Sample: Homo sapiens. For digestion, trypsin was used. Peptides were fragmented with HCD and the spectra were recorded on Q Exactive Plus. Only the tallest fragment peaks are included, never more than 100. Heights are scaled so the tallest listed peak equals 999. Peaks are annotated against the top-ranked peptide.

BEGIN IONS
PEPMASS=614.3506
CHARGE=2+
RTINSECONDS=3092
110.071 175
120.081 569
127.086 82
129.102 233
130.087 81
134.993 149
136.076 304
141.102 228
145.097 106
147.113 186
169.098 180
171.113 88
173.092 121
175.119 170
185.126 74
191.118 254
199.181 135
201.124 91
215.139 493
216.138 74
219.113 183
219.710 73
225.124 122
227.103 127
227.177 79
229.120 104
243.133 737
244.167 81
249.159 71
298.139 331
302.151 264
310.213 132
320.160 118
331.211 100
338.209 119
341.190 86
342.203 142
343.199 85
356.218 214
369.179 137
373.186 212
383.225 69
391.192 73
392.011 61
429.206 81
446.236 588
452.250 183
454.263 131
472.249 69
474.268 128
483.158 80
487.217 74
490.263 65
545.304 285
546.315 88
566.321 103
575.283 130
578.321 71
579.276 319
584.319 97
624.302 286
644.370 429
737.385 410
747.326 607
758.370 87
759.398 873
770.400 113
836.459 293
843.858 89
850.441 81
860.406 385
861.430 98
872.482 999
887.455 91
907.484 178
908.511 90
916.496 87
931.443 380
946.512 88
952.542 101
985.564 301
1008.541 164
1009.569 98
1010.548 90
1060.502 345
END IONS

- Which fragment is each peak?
  175.119 y1 +R
446.236 y4 +PSS
545.304 y5 +V
644.370 y6 +V
759.398 y7 +D
872.482 y8 +L
985.564 y9 +I
243.133 b2 +EL
356.218 b3 +I
429.206 y4-17
225.124 b2-18
338.209 b3-18
566.321 b5-18
215.139 a2
342.203 ILD internal

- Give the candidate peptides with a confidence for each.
  ELILDVVPSSR [secure]

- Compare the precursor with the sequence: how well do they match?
  By calculation the m/z is 614.3508, which means an error of -0.3 ppm.

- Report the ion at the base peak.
  For m/z 872.482, the assignment is y8: the last 8 residues (LDVVPSSR), charge 1+.

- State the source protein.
  BCL-6 corepressor-like protein 1 (BCORL1, Q5H9F3), residues 1020 to 1030.

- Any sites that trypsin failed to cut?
  Zero.